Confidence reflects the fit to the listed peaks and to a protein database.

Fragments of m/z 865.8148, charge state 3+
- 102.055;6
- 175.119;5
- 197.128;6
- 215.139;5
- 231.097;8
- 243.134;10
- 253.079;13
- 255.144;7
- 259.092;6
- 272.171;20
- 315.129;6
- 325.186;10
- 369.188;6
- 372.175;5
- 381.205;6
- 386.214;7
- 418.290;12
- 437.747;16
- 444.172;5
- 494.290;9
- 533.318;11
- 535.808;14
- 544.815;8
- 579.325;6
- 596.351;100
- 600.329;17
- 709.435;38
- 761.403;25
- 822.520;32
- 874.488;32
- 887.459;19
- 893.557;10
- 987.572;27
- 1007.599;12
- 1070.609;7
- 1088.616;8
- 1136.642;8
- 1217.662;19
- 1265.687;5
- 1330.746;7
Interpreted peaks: 596.351 -> y5, 709.435 -> y6, 874.488 -> b5, 822.520 -> y7, 987.572 -> b6, 761.403 -> b4, 272.171 -> y2, 1217.662 -> b8, 418.290 -> b1, 1007.599 -> y9, 533.318 -> b2, 325.186 -> int(PLN), 893.557 -> y8, 243.134 -> int(EL), 1088.616 -> b7, 231.097 -> int(TE), 1136.642 -> y10, 1330.746 -> b9, 1070.609 -> b7-H2O, 255.144 -> y2-NH3, 386.214 -> y3, 579.325 -> y5-NH3, 369.188 -> y3-NH3, 197.128 -> int(LT-H2O), 315.129 -> int(ENA), 259.092 -> int(EE), 102.055 -> immonium E, 1265.687 -> y11, 372.175 -> int(ELE), 175.119 -> y1, 215.139 -> int(LT), 444.172 -> int(EENA)
Candidate: [+304.2054]-LDNNLLTELEENAIIPLNPR
Confidence in the match: 99%
Molecular formula: C107[13C]7H191N30[15N]O37
Calculated monoisotopic mass: 2594.4222 Da
Precursor mass error: +0.1 ppm
Intensity explained: 82%
Cleavages seen: 17 of 19
Taxon: Penaeus vannamei
Measured neutral mass: 2594.423 Da
Residues whose order the peaks leave open: P16-L17

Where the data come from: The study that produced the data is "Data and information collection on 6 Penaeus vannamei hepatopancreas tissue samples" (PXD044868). This sample is of Penaeus vannamei origin. Sample details: material: hepatopancreas; treatment: white spot syndrome virus infection; time: 12 h post infection. Proteins were digested with trypsin. Instrument = Q Exactive HF.